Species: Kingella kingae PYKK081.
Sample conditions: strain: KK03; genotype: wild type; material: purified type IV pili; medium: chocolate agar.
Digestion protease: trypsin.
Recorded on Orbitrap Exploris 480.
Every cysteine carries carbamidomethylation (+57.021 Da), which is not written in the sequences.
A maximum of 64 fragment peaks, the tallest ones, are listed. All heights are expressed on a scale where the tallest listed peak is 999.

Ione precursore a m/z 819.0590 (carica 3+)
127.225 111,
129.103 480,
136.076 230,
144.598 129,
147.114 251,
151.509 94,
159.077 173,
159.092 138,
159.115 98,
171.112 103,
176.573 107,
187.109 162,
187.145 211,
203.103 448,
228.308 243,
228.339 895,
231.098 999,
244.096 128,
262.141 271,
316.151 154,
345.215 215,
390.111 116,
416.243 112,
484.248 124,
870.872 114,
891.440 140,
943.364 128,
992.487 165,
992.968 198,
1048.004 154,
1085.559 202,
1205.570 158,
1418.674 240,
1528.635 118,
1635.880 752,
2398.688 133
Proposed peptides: {"TEIQSDTVYNVDHSSGAYLIDK": 0.90}
PTMs: none
Molecular formula: C106H163N27O40
Calculated mass: 2454.1551 Da
Precursor mass error: +0.0 ppm
Share of listed intensity explained: 43%
Bonds covered: 7 of 21
Protein match: BsSco (ypmQ, A0AAX2J5M0)
Species: Kingella kingae
Measured neutral mass: 2454.155 Da
Order taken from the database: T1-E2, I3-Q4, S5-D6, T7-Y9, N10-V11, D12-I20
Peak labels:
y1-H2O	129.103
imm Y	136.076
y1	147.114
a2	203.103
b2	231.098
y2	262.141
DTV internal	316.151
y16++	891.440
y18++	992.487
y19-NH3++	1048.004
y11	1205.570
y13	1418.674